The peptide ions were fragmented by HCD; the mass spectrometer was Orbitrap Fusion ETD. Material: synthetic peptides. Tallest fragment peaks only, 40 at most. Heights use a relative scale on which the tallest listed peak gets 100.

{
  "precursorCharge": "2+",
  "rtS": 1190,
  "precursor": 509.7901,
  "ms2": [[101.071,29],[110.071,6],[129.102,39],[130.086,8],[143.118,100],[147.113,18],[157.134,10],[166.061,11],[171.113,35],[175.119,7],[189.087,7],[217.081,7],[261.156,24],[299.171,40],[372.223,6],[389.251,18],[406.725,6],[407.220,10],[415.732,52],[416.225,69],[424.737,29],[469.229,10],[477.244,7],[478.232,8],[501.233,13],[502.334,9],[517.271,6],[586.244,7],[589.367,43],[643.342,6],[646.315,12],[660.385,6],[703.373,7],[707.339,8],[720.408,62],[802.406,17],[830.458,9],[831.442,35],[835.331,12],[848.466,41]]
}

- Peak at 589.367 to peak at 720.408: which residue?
  Gap: 131.041 | Match: methionine (M) | Residue mass: 131.040

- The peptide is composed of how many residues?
  It has 9 residues.

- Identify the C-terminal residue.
  Lysine (K)

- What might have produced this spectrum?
  - GIQMSIKNK | 99%

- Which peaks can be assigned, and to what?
  147.113 y1, 261.156 y2, 389.251 y3, 502.334 y4, 589.367 y5, 720.408 y6, 848.466 y7, 424.737 y7++, 171.113 b2, 299.171 b3, 129.102 y1-H2O, 130.086 y1-NH3, 372.223 y3-NH3, 830.458 y7-H2O, 831.442 y7-NH3, 415.732 y7-H2O++, 416.225 y7-NH3++, 143.118 a2, 101.071 Imm-Q